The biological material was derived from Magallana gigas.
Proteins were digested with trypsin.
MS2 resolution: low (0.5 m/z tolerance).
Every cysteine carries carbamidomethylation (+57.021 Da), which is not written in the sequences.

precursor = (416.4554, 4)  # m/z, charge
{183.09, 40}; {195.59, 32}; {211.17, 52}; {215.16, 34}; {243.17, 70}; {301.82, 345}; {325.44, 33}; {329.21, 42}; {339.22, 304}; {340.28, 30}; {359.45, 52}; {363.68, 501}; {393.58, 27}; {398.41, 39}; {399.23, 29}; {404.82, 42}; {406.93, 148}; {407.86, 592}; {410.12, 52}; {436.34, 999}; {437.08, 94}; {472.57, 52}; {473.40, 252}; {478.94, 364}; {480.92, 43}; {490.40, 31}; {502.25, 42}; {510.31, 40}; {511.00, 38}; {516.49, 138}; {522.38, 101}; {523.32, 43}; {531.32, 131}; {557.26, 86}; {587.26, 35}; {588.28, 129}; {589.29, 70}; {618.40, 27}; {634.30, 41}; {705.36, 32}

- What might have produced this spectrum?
  EVQAFQDKDPDDKK
Confidence: confident

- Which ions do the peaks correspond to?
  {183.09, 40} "unknown"; {195.59, 32} "unknown"; {211.17, 52} "b2-H2O"; {215.16, 34} "unknown"; {243.17, 70} "unknown"; {301.82, 345} "y5++"; {325.44, 33} "unknown"; {329.21, 42} "a3"; {339.22, 304} "b3-H2O"; {340.28, 30} "unknown"; {359.45, 52} "unknown"; {363.68, 501} "y9+++"; {393.58, 27} "unknown"; {398.41, 39} "unknown"; {399.23, 29} "unknown"; {404.82, 42} "unknown"; {406.93, 148} "y10-H2O+++ or y10-NH3+++"; {407.86, 592} "unknown"; {410.12, 52} "unknown"; {436.34, 999} "y11+++"; {437.08, 94} "unknown"; {472.57, 52} "unknown"; {473.40, 252} "unknown"; {478.94, 364} "y12+++"; {480.92, 43} "y8++"; {490.40, 31} "unknown"; {502.25, 42} "unknown"; {510.31, 40} "unknown"; {511.00, 38} "unknown"; {516.49, 138} "unknown"; {522.38, 101} "b9-H2O++"; {523.32, 43} "unknown"; {531.32, 131} "b9++"; {557.26, 86} "b5-H2O"; {587.26, 35} "unknown"; {588.28, 129} "unknown"; {589.29, 70} "unknown"; {618.40, 27} "y10++"; {634.30, 41} "unknown"; {705.36, 32} "unknown"

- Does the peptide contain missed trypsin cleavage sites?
  2, located after K8 and K13.

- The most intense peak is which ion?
  The signal at m/z 436.34 corresponds to y11+++, namely the last 11 residues (AFQDKDPDDKK), charge 3+.

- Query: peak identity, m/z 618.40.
  At m/z 618.40: y10++, corresponding to the last 10 residues (FQDKDPDDKK), charge 2+.